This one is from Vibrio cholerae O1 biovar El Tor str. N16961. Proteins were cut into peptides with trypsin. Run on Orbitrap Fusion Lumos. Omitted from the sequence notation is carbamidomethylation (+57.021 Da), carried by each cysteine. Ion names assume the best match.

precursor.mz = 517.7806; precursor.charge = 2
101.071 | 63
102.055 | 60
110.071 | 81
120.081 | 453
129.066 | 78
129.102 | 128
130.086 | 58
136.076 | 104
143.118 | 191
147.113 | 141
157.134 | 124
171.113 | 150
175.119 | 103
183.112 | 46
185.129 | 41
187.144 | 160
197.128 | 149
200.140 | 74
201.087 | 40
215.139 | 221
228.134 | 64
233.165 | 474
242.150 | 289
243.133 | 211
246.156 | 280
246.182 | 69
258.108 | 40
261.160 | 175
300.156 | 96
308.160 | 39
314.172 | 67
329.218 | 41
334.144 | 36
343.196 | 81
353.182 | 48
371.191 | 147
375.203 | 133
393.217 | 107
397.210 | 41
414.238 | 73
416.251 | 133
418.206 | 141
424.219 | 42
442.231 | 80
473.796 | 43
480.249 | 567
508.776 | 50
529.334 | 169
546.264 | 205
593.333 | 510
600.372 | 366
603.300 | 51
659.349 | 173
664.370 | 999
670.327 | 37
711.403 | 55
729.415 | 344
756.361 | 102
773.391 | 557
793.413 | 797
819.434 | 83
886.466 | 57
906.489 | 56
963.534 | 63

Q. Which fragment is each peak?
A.
* 101.07 = a2
* 102.06 = E immonium
* 129.07 = b2
* 129.10 = y1-H2O
* 130.09 = y1-NH3
* 147.11 = y1
* 242.15 = b3
* 246.18 = y2
* 300.16 = int GLE
* 314.17 = int LEA
* 329.22 = y3-CH4SO
* 334.14 = int SM[+15.9949]V
* 343.20 = a4
* 353.18 = b4-H2O
* 371.19 = b4
* 393.22 = y3
* 397.21 = y7^2
* 414.24 = a5
* 416.25 = y4-CH4SO
* 424.22 = b5-H2O
* 442.23 = b5
* 480.25 = y4
* 508.78 = prec-H2O^2
* 529.33 = y5-CH4SO
* 593.33 = y5
* 600.37 = y6-CH4SO
* 664.37 = y6
* 729.42 = y7-CH4SO
* 793.41 = y7

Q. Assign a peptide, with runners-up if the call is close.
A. AGLEALSM[+15.9949]VK 99%
Probable second peptide in the scan: FLNLQGDAR, 2+, precursor 517.27. Ions: y1 175.12, y2 246.16, b2 261.16, b3 375.20, y4 418.21, y5 546.26, y6 659.35, y7 773.39